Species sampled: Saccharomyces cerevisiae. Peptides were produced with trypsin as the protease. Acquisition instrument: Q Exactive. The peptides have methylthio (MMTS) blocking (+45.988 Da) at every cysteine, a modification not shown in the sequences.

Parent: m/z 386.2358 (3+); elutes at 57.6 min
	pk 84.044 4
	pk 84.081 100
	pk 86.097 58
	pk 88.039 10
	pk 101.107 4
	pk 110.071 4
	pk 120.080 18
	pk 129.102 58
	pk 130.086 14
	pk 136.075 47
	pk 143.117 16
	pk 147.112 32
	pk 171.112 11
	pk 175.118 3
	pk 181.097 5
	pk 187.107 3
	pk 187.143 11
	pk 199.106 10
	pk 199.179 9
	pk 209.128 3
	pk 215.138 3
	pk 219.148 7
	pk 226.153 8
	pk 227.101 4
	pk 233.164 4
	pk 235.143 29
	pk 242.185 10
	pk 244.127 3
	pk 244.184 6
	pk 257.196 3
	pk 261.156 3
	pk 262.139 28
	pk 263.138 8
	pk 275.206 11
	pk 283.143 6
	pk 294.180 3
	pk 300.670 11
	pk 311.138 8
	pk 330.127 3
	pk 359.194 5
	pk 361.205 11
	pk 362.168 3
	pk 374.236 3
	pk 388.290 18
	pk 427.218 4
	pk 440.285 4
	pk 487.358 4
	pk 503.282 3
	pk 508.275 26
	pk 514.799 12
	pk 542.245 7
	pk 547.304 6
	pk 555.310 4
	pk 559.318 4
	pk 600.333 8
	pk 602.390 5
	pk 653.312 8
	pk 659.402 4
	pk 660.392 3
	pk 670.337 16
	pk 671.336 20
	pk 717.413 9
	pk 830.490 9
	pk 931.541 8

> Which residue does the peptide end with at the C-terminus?
K, that is, lysine.

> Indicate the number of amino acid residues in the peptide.
10 residues in total.

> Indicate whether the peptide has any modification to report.
None to report.

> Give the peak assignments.
- immonium K-NH3, 84.081
- immonium L/I, 86.097
- immonium D, 88.039
- a1, 101.107
- y1-H2O, 129.102
- y1-NH3, 130.086
- y1, 147.112
- b2-NH3, 209.128
- b2, 226.153
- y4^2+, 244.184
- y2-H2O, 257.196
- y2, 275.206
- int(DDV), 330.127
- y3, 388.290
- int(PTLD), 427.218
- b4, 440.285
- y4, 487.358
- y9^2+, 514.799
- int(PTLDD), 542.245
- b5, 555.310
- y5, 602.390
- b6-NH3, 653.312
- b6, 670.337
- y6, 717.413
- y7, 830.490
- y8, 931.541

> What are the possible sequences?
KPTLDDVLKK (prob. 99%)

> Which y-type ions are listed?
y1, y2, y3, y4, y5, y6, y7, y8 and y9.

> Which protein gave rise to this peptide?
Very-long-chain enoyl-CoA reductase (TSC13, Q99190), residues 22 to 31.

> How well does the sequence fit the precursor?
The computed m/z is 386.2361; the error is therefore -0.7 ppm.

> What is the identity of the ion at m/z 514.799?
The peak at m/z 514.799 belongs to y9^2+, i.e. the last 9 residues (PTLDDVLKK), charge 2+.